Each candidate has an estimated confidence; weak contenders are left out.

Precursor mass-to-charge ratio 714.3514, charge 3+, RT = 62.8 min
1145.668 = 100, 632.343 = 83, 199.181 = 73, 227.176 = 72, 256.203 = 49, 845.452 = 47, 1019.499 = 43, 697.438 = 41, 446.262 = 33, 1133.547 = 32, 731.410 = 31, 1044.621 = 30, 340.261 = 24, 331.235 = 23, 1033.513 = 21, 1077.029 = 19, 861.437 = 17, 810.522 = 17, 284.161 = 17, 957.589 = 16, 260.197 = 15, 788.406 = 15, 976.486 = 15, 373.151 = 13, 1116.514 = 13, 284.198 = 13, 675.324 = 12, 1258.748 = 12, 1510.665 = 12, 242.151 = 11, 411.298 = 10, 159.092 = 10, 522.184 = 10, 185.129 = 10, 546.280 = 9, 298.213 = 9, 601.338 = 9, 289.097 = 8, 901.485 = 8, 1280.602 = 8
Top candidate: LLLAGYDDFNC[Propionamide]NVWDALK (confidence 0.90)
Elemental formula: C98H145N23O29S; Precursor error: +1.1 ppm; Share of listed intensity explained: 59%; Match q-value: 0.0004; Species: Homo sapiens; Measured neutral mass: 2140.032 Da; Residues whose order the peaks leave open: G5-Y6, L17-K18
Labelled peaks:
1145.668 = 100 = unassigned, 632.343 = 83 = y5, 199.181 = 73 = a2, 227.176 = 72 = b2, 256.203 = 49 = unassigned, 845.452 = 47 = y7, 1019.499 = 43 = y8, 697.438 = 41 = unassigned, 446.262 = 33 = y4, 1133.547 = 32 = y9, 731.410 = 31 = y6, 1044.621 = 30 = unassigned, 340.261 = 24 = b3, 331.235 = 23 = y3, 1033.513 = 21 = unassigned, 1077.029 = 19 = unassigned, 861.437 = 17 = b8, 810.522 = 17 = unassigned, 284.161 = 17 = unassigned, 957.589 = 16 = unassigned, 260.197 = 15 = y2, 788.406 = 15 = unassigned, 976.486 = 15 = unassigned, 373.151 = 13 = internal WDA, 1116.514 = 13 = y9-NH3, 284.198 = 13 = unassigned, 675.324 = 12 = unassigned, 1258.748 = 12 = unassigned, 1510.665 = 12 = y12, 242.151 = 11 = internal LAG, 411.298 = 10 = b4, 159.092 = 10 = W immonium, 522.184 = 10 = unassigned, 185.129 = 10 = internal LA, 546.280 = 9 = unassigned, 298.213 = 9 = internal LLA, 601.338 = 9 = unassigned, 289.097 = 8 = internal NC[Propionamide], 901.485 = 8 = unassigned, 1280.602 = 8 = y10

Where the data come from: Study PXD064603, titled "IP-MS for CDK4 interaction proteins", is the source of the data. In terms of species, the sample is from Homo sapiens. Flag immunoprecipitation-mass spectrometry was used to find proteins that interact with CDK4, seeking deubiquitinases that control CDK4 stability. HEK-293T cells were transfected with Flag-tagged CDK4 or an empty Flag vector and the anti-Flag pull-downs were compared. The protein sample was treated with trypsin for digestion. Spectra from Orbitrap Fusion Lumos, fragmentation method HCD.